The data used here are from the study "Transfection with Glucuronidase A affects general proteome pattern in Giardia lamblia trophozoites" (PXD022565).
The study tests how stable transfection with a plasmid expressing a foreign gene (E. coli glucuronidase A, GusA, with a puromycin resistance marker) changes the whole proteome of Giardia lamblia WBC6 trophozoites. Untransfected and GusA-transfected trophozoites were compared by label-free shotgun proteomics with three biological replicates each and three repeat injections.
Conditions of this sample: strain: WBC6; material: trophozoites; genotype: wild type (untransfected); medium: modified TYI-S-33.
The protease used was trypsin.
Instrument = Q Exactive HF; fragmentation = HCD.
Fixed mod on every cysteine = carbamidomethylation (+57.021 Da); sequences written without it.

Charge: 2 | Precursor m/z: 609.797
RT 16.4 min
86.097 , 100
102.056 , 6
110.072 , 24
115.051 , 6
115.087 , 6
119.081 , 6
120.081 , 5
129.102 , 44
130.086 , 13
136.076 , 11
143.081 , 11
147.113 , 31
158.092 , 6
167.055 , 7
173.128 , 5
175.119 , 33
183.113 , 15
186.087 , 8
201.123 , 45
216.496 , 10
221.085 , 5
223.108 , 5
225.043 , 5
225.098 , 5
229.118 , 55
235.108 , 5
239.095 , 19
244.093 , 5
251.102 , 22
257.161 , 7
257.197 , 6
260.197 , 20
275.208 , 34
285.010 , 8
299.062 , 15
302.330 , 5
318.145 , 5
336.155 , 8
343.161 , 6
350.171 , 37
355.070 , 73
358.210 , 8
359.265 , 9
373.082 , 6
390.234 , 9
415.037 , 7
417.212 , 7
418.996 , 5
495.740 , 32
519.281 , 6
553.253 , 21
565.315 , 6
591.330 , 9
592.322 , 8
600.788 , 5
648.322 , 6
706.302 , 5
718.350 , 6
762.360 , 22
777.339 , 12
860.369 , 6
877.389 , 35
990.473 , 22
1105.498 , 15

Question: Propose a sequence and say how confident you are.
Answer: LDLDNEEDKK
Posterior probability: 99%

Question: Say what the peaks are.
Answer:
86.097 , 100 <immonium L/I>
102.056 , 6 <immonium E>
110.072 , 24 <none>
115.051 , 6 <none>
115.087 , 6 <none>
119.081 , 6 <none>
120.081 , 5 <none>
129.102 , 44 <y1-H2O>
130.086 , 13 <y1-NH3>
136.076 , 11 <none>
143.081 , 11 <none>
147.113 , 31 <y1>
158.092 , 6 <none>
167.055 , 7 <none>
173.128 , 5 <none>
175.119 , 33 <none>
183.113 , 15 <none>
186.087 , 8 <none>
201.123 , 45 <a2>
216.496 , 10 <none>
221.085 , 5 <none>
223.108 , 5 <none>
225.043 , 5 <none>
225.098 , 5 <none>
229.118 , 55 <b2>
235.108 , 5 <none>
239.095 , 19 <none>
244.093 , 5 <int(NE)>
251.102 , 22 <none>
257.161 , 7 <none>
257.197 , 6 <y2-H2O>
260.197 , 20 <none>
275.208 , 34 <y2>
285.010 , 8 <none>
299.062 , 15 <none>
302.330 , 5 <none>
318.145 , 5 <none>
336.155 , 8 <none>
343.161 , 6 <int(LDN)>
350.171 , 37 <none>
355.070 , 73 <none>
358.210 , 8 <none>
359.265 , 9 <none>
373.082 , 6 <none>
390.234 , 9 <y3>
415.037 , 7 <none>
417.212 , 7 <none>
418.996 , 5 <none>
495.740 , 32 <y8^2>
519.281 , 6 <y4>
553.253 , 21 <y9^2>
565.315 , 6 <none>
591.330 , 9 <none>
592.322 , 8 <none>
600.788 , 5 <p-H2O^2>
648.322 , 6 <y5>
706.302 , 5 <none>
718.350 , 6 <none>
762.360 , 22 <y6>
777.339 , 12 <none>
860.369 , 6 <y7-NH3>
877.389 , 35 <y7>
990.473 , 22 <y8>
1105.498 , 15 <y9>

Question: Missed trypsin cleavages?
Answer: 1, on the C-terminal side of K9.